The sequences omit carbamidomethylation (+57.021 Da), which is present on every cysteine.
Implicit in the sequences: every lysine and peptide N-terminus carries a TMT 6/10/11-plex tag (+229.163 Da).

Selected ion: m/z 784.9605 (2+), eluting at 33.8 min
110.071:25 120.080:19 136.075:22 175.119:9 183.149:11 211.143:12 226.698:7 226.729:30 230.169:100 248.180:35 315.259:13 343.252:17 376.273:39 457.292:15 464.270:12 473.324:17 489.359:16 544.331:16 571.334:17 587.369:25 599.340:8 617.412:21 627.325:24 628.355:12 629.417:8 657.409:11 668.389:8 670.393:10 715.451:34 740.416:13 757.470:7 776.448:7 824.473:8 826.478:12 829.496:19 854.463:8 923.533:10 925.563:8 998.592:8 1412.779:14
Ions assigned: y1 +K = 376.273, y2 +L = 489.359, y4 +PE = 715.451, y6 +PW = 998.592, b1 +L = 343.252, b2 +N = 457.292, b3 +N = 571.334, b4 +P = 668.389, b5 +W = 854.463, a1 = 315.259, a5 = 826.478, precursor-NH3²⁺ = 776.448, cleaved tag = 230.169
Proposed sequence: LNNPWPELK [secure]
Molecular formula: C68[13C]8H119N15[15N]2O18
Precursor error: -4.1 ppm
Matched intensity: 41%
Precursor neutral mass: 1567.906 Da
Order not shown by the fragments: P6-E7

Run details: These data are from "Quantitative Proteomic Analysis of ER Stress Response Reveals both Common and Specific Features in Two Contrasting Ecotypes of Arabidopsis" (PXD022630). The sample derives from Arabidopsis thaliana. Conditions of this sample: material: whole seedlings. The proteins underwent trypsin digestion. Instrument used: Q Exactive. Fragmentation used: HCD.